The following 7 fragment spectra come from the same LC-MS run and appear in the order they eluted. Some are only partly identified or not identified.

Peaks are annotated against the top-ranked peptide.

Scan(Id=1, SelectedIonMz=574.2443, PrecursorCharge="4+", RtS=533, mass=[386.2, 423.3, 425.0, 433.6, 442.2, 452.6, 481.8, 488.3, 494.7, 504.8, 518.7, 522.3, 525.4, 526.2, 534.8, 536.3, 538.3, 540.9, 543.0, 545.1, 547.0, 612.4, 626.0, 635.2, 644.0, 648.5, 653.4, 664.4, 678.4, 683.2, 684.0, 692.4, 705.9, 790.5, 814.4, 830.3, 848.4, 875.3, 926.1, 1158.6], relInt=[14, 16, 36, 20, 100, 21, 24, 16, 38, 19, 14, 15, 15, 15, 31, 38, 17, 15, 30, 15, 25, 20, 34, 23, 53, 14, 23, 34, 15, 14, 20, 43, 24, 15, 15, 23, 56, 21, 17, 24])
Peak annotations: no ion series assigned
Interpretation: none found

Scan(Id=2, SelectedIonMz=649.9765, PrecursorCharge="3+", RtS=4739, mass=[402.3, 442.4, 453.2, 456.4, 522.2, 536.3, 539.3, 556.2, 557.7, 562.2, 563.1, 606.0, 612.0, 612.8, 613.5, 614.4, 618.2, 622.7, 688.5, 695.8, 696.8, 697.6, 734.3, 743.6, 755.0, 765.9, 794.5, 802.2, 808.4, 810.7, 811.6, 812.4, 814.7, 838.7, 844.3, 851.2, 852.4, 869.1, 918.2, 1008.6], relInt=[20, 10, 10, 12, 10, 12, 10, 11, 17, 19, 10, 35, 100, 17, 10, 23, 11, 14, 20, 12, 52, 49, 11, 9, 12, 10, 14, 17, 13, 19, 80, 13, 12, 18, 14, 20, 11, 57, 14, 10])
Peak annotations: no ion series assigned
Interpretation: unknown

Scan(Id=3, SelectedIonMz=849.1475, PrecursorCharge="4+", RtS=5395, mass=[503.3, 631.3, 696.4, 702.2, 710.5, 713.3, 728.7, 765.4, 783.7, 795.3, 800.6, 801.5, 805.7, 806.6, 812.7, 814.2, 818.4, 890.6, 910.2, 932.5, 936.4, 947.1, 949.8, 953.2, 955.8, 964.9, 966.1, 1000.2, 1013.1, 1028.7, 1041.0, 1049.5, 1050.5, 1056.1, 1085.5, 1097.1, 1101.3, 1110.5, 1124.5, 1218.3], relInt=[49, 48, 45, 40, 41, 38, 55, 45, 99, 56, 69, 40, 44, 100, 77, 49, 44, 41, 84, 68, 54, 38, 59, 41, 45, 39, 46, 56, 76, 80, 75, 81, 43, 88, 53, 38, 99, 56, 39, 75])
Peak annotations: no ion series assigned
Interpretation: unknown

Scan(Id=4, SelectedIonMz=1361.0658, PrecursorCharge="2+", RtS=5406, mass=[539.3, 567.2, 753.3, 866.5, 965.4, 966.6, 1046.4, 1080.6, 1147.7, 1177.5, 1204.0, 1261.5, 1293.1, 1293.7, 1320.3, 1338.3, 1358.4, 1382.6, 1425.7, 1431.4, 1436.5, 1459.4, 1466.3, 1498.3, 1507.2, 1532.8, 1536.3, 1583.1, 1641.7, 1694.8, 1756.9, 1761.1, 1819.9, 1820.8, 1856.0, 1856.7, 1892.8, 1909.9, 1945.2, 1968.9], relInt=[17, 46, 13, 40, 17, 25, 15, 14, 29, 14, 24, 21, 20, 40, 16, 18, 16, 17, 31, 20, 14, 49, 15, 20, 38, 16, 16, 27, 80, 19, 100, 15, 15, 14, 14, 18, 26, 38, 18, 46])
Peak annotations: 1046.4 y8+, 1147.7 y9+, 1425.7 y11+, 1641.7 y13+, 1756.9 y14+, 1856.0 y15+, 1968.9 y16+, 1204.0 y19++, 1261.5 y20++, 567.2 b5+, 753.3 b6+, 866.5 b7+, 965.4 b8+, 1080.6 b9+, 1459.4 b12+, 1909.9 b16+, 1892.8 b16-NH3+, 539.3 a5+
Interpretation: (+27.99)-GNDDHWIVDTDYDTYAVQYSC(+57.02)R (highly likely)
Order not fixed by the main ion series: G1-N2, D4-H5, T10-D11, Y15-A16, V17-R22

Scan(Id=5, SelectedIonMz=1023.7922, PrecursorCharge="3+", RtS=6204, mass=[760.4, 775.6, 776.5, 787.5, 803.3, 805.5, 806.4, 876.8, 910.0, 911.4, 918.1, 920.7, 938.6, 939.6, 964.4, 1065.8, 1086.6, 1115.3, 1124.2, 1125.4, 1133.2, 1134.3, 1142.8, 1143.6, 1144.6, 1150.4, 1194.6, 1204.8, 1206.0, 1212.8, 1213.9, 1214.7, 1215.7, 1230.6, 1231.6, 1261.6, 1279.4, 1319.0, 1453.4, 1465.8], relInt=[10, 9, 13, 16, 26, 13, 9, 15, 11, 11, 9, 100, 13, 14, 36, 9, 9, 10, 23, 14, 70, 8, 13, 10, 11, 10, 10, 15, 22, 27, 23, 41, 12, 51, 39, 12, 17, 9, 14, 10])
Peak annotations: 776.5 y8+, 939.6 y9+, 1086.6 y10+, 803.3 y15++, 920.7 y17++, 1133.2 y21++, 1214.7 y22++, 1279.4 y23++, 805.5 b6+, 1230.6 b10+, 964.4 b16++, 1261.6 b21++, 1231.6 b10+ isotope
Interpretation: YTTFEYPNTISFSC(+57.02)NTGFYLN(+0.98)GADSAK (more likely than not); YTTFEYPNTISFSC(+57.02)N(+0.98)TGFYLNGADSAK (less likely)
These differ only in where the modification sits.

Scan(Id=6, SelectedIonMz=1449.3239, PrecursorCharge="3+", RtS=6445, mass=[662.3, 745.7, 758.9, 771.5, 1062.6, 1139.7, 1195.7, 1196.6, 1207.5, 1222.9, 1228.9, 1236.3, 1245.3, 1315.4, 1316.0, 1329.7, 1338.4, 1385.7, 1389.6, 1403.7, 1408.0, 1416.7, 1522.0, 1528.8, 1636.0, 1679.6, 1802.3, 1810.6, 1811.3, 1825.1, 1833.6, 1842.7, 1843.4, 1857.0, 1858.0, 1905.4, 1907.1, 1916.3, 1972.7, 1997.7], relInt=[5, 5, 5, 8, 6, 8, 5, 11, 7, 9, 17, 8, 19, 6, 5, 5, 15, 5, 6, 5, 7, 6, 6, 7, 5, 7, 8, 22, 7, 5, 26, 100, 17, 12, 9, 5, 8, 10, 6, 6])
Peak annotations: 1528.8 y13+, 1139.7 y20++, 1245.3 y22++, 1338.4 y23++, 1679.6 y29++, 1196.6 y31+++, 1842.7 y32++, 1916.3 y33++, 662.3 b6+, 1857.0 b16+, 1329.7 y23-H2O++, 1222.9 y32-H2O+++, 1385.7 b13-NH3+, 1228.9 b22++ or y32+++, 1858.0 b16+ isotope
Interpretation: DTANLFPQTSLTLHMWPDTEGTFN(+0.98)VEC(+57.02)LTTDHYTGGM(+15.99)K (about even); DTANLFPQTSLTLHMWPDTEGTFNVEC(+57.02)LTTDHYTGGM(+15.99)K at M+1 (less likely)
Either deamidation, or the instrument picked a heavier isotope.

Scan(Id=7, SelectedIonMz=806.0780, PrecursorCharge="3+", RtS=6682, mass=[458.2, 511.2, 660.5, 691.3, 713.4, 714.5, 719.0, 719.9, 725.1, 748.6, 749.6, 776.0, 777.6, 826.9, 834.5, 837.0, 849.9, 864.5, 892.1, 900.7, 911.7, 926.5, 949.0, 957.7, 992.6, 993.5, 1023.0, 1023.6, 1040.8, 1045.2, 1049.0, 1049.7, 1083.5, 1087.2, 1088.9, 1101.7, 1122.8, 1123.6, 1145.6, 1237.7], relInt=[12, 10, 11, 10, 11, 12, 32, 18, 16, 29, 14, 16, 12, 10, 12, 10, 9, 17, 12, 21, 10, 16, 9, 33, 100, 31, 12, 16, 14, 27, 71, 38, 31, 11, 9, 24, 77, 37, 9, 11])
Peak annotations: no ion series assigned
Interpretation: unassigned

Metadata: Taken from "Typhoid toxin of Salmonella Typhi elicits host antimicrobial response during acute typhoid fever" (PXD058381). The sample originates from Homo sapiens. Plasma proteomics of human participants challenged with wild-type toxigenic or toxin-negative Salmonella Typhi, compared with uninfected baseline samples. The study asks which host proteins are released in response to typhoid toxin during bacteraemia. Plasma immunodepleted of 14 abundant proteins (MARS-14), acetone precipitated, S-Trap trypsin digestion; nanoLC (125 min gradient, C18) on Orbitrap Elite, label-free quantification with MaxQuant. Experimental condition: material: blood plasma, immunodepleted of 14 abundant proteins. Digestion was done with trypsin. The mass spectrometer used was LTQ Orbitrap Elite, with CID as the fragmentation method. The fragment scans are low resolution (about ±0.5 m/z).